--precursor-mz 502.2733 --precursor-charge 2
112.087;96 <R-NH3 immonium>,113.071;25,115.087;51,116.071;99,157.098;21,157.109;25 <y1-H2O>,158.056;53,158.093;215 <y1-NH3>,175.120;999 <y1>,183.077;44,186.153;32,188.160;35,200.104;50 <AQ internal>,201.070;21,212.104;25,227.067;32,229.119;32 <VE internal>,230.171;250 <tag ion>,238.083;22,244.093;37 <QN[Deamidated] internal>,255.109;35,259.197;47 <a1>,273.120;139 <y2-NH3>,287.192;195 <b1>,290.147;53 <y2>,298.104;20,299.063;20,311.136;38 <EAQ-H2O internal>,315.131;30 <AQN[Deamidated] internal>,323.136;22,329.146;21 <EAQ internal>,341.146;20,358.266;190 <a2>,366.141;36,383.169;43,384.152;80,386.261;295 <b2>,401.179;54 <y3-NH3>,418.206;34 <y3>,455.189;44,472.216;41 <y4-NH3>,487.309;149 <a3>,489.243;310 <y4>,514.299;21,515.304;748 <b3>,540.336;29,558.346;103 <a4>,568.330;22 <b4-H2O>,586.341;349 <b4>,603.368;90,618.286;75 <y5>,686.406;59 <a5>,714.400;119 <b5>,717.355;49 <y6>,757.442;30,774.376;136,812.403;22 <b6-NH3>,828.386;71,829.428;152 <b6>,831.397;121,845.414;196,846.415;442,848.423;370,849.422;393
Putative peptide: [TMT6plex]-GVEAQN[Deamidated]R (confidence 99%)
PTMs: a TMT 6/10/11-plex tag on the N-terminus and deamidation on N6 | Calculated monoisotopic mass: 1002.5297 Da | Cleavages seen: 6 of 6 | Precursor neutral mass: 1002.532 Da

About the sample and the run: Taxon: Mus musculus. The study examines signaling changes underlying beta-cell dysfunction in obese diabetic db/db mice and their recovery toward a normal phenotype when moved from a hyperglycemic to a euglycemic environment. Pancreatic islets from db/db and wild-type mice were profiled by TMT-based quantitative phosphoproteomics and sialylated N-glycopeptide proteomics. Sample conditions: strain: C57BL/6J; material: pancreatic islets.